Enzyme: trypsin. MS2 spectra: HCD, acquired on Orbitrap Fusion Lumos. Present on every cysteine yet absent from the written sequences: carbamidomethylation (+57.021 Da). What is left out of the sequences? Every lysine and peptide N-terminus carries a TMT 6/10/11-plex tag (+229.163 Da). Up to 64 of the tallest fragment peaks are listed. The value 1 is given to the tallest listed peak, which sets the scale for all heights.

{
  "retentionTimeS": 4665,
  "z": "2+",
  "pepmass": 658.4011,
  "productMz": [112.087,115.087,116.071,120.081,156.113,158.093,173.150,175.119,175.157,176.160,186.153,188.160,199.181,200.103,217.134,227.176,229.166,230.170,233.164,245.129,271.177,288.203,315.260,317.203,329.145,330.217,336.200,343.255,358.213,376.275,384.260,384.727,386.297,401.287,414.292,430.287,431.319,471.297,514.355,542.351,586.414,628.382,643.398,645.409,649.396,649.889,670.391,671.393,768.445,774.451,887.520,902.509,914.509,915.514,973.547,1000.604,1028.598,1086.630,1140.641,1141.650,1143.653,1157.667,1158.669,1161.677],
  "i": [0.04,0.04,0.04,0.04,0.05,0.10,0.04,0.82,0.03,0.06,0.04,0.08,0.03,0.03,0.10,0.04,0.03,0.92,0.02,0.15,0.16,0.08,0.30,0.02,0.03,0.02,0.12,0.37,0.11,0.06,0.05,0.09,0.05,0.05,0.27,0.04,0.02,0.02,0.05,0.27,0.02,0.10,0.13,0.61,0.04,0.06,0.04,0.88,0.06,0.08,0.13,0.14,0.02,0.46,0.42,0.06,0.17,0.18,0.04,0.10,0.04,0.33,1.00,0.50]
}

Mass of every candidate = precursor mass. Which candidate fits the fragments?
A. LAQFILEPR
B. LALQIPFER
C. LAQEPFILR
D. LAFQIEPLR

It is C, LAQEPFILR. The b and y ion matches total 8 for A, 6 for B, 14 for C and 8 for D.

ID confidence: 0.99
Peak identities: 112.087 (imm R-NH3), 120.081 (imm F), 158.093 (y1-NH3), 175.119 (y1), 199.181 (internal IL-CO), 200.103 (internal AQ), 217.134 (internal PF-CO), 227.176 (internal IL), 230.170 (whole tag), 245.129 (internal PF), 271.177 (y2-NH3), 288.203 (y2), 315.260 (a1), 329.145 (internal AQE), 343.255 (b1), 358.213 (internal PFI), 384.260 (y3-NH3), 386.297 (a2), 401.287 (y3), 414.292 (b2), 471.297 (internal PFIL), 514.355 (a3), 542.351 (b3), 628.382 (y5-NH3), 643.398 (a4), 645.409 (y5), 649.396 (p-H2O 2+), 649.889 (p-NH3 2+), 671.393 (b4), 768.445 (b5), 774.451 (y6), 887.520 (a6), 902.509 (y7), 915.514 (b6), 973.547 (y8), 1000.604 (a7), 1028.598 (b7)